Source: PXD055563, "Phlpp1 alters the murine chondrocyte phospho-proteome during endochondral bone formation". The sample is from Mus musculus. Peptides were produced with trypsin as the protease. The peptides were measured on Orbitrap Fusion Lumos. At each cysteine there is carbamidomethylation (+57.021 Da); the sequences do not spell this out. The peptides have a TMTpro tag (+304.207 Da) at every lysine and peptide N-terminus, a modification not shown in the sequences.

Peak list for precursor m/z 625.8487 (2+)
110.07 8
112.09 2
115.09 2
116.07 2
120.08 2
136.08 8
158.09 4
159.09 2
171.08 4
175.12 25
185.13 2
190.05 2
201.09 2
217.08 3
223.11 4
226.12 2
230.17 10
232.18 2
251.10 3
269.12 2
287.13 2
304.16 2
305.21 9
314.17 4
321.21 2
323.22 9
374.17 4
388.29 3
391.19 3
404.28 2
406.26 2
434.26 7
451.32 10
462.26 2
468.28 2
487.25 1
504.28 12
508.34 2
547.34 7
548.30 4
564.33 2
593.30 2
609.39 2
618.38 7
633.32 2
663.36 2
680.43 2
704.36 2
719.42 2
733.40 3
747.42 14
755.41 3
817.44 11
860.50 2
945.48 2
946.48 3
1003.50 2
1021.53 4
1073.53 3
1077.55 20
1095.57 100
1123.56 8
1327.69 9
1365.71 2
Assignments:
y1: 175.12
y2: 304.16
y3: 391.19
y4: 504.28
y5: 633.32
y6: 704.36
y7: 817.44
b1: 434.26
b2: 547.34
b3: 618.38
b4: 747.42
b5: 860.50
y1-NH3: 158.09
y2-NH3: 287.13
y3-NH3: 374.17
y4-NH3: 487.25
a1: 406.26
a4: 719.42
internal-LAE: 314.17
Imm-R-NH3: 112.09
tag ion: 305.21
Leading candidate: ELAEISER [0.99]
Calculated mass: 1249.6839 Da; Share of listed intensity explained: 32%; Backbone bonds with an ion: 7 of 7; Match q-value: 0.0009; Protein's organism: Mus musculus; Precursor neutral mass: 1249.683 Da